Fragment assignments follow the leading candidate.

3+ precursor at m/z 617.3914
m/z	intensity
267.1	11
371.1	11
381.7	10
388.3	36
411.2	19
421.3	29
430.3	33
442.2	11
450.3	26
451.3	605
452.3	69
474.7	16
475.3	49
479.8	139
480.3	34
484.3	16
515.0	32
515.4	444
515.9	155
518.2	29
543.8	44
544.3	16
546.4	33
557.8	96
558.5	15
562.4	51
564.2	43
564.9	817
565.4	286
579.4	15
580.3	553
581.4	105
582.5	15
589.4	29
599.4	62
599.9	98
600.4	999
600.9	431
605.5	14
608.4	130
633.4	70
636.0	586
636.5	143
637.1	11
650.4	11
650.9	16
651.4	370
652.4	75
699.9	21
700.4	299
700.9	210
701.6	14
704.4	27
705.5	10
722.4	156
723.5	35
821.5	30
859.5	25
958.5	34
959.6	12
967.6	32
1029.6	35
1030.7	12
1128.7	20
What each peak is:
mz,ion
451.3,y1
580.3,y2
651.4,y3
722.4,y4
821.5,y5
859.5,b5
958.5,b6
479.8,b6²⁺
1029.6,b7
515.4,b7²⁺
1128.7,b8
564.9,b8²⁺
600.4,b9²⁺
636.0,b10²⁺
700.4,b11²⁺
562.4,y2-H2O
633.4,y3-H2O
704.4,y4-H2O
452.3,y1 isotope
581.4,y2 isotope
652.4,y3 isotope
705.5,y4-H2O isotope
723.5,y4 isotope
959.6,b6 isotope
1030.7,b7 isotope
Candidate sequences:
  (tmtpro)-LLQTVVAVAAEK(tmtpro): 0.99
Modified residues: a TMTpro tag on the N-terminus and a TMTpro tag on K12
Elemental formula: C72[13C]14H150N16[15N]4O23
Precursor error: -0.5 ppm
Bonds covered: 7 of 11
Order not fixed by the main ion series: L1-V5

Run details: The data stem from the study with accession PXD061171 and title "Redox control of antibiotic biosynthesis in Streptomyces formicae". Sample species: Streptomyces formicae. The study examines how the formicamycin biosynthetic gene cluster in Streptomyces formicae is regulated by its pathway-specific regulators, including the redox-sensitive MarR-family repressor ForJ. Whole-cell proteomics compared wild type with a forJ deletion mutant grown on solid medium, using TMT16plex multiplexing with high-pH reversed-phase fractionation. Conditions of this sample: material: whole-cell biomass; medium: SFM agar; time: 5 days growth. Proteolysis was carried out with trypsin. Fragmentation was carried out by CID, with Orbitrap Eclipse as the instrument. Fragment m/z values are accurate only to about 0.5.